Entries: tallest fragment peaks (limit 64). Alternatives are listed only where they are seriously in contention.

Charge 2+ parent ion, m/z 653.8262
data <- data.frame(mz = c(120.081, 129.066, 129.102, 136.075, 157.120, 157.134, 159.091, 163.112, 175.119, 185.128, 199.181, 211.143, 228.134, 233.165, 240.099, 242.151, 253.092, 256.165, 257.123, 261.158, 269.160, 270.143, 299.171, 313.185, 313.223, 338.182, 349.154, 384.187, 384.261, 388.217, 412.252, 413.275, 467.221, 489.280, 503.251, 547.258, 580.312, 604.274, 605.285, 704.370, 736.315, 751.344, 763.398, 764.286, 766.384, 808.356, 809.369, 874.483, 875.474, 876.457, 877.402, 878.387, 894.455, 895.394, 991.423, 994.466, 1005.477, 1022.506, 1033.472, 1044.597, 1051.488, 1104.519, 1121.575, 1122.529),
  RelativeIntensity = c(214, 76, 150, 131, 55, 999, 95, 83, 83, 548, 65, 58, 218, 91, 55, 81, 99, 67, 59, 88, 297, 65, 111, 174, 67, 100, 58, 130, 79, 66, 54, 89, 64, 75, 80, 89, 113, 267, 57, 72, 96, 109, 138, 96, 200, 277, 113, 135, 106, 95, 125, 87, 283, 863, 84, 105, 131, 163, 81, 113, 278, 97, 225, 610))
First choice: AIAGVSGFGYDHL
Certainty: 99%
Runners-up: -
Calculated monoisotopic mass: 1305.6354 Da; Error: +1.9 ppm; Intensity explained: 59%; Cleavages seen: 10 of 12; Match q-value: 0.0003; Source protein: Eukaryotic translation initiation factor 3 subunit G (EIF3G, O75821); Residues: 296-308; Protein's organism: Homo sapiens; Residues the ladder does not order: A1-I2, H12-L13
Peak assignments:
  269.16 y2
  384.19 y3
  547.26 y4
  604.27 y5
  751.34 y6
  808.36 y7
  895.39 y8
  994.47 y9
  1051.49 y10
  1122.53 y11
  185.13 b2
  256.17 b3
  313.19 b4
  412.25 b5
  1033.47 y10-H2O
  1104.52 y11-H2O
  157.13 a2
  384.26 a5
  129.07 internal AG
  228.13 internal AGV
  242.15 internal IAG
  253.09 internal DH
  120.08 Imm-F
  136.08 Imm-Y

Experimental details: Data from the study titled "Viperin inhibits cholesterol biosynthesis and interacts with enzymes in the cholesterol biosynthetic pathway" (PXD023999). Material from Homo sapiens was analysed. The sample: strain: HEK293T; material: cells; genotype: 3x-FLAG empty vector; treatment: anti-FLAG pull-down; extract: anti-FLAG immunoprecipitation. Proteins were digested with trypsin. Run on Orbitrap Fusion, fragmented with HCD.